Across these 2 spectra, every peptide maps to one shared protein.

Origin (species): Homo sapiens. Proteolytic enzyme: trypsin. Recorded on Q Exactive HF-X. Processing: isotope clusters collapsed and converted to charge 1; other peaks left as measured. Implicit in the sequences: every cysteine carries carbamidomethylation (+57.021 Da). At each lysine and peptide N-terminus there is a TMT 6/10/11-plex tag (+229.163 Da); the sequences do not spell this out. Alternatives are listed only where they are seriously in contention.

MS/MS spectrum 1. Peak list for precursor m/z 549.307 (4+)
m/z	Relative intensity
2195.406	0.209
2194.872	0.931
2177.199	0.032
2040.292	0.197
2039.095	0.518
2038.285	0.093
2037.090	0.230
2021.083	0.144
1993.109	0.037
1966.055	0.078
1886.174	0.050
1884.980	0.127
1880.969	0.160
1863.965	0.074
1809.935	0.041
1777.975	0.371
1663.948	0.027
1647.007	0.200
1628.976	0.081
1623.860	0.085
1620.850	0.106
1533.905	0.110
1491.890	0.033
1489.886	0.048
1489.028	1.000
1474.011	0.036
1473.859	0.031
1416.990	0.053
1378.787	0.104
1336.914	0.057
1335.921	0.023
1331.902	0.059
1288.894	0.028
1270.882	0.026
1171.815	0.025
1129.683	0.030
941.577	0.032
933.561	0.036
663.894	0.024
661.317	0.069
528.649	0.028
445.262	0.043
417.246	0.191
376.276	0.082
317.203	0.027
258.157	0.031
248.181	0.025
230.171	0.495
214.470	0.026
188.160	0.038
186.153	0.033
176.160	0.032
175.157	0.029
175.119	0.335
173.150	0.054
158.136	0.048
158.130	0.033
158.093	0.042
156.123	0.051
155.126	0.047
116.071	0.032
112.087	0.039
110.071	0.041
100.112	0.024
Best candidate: SQMKQKDEDLER (prob. 99%)
Ions assigned: [(112.087, "imm(R-NH3)"), (158.093, "y(1)-NH3+"), (175.119, "y(1)+"), (230.171, "intact tag"), (317.203, "b(1)+"), (417.246, "y(3)+"), (445.262, "b(2)+"), (661.317, "y(5)+"), (933.561, "b(4)+"), (1533.905, "b(7)+"), (1777.975, "b(9)+")]

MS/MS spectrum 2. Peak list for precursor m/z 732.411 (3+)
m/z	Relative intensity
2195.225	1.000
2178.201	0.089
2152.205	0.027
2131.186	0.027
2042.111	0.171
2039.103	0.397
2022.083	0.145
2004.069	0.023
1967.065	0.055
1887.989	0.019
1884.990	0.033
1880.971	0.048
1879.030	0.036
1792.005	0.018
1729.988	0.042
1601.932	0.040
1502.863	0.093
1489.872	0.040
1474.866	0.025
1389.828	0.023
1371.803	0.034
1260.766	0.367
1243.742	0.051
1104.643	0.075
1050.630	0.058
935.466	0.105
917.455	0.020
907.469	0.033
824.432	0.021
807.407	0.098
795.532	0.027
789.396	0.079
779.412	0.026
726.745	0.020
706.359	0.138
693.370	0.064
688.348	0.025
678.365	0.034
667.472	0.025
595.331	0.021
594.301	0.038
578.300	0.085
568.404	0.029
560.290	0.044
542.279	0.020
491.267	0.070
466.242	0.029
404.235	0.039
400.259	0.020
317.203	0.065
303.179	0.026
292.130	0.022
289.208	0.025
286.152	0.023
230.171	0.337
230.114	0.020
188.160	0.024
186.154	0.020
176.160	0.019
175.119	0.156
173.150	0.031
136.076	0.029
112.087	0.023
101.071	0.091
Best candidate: SSSSQTQPLKVQYQR (prob. 99%)
Ions assigned: [(101.071, "imm(Q)"), (112.087, "imm(R-NH3)"), (136.076, "imm(Y)"), (175.119, "y(1)+"), (230.171, "intact tag"), (286.152, "y(2)-NH3+"), (289.208, "a(1)+"), (303.179, "y(2)+"), (317.203, "b(1)+"), (404.235, "b(2)+"), (466.242, "y(3)+"), (491.267, "b(3)+"), (560.290, "b(4)-H2O+"), (568.404, "internal PLK"), (578.300, "b(4)+"), (594.301, "y(4)+"), (667.472, "internal PLKV"), (678.365, "a(5)+"), (688.348, "b(5)-H2O+"), (693.370, "y(5)+"), (706.359, "b(5)+"), (779.412, "a(6)+"), (789.396, "b(6)-H2O+"), (795.532, "internal PLKVQ"), (807.407, "b(6)+"), (907.469, "a(7)+"), (917.455, "b(7)-H2O+"), (935.466, "b(7)+"), (1050.630, "y(6)+"), (1243.742, "y(8)-NH3+"), (1260.766, "y(8)+"), (1371.803, "y(9)-NH3+"), (1474.866, "a(10)+"), (1489.872, "y(10)+"), (1502.863, "b(10)+"), (1601.932, "b(11)+"), (1729.988, "b(12)+"), (1792.005, "y(13)+"), (1879.030, "y(14)+"), (2004.069, "b(14)-NH3+"), (2195.225, "precursor+")]

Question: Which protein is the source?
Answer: Golgin subfamily B member 1 (GOLGB1, Q14789).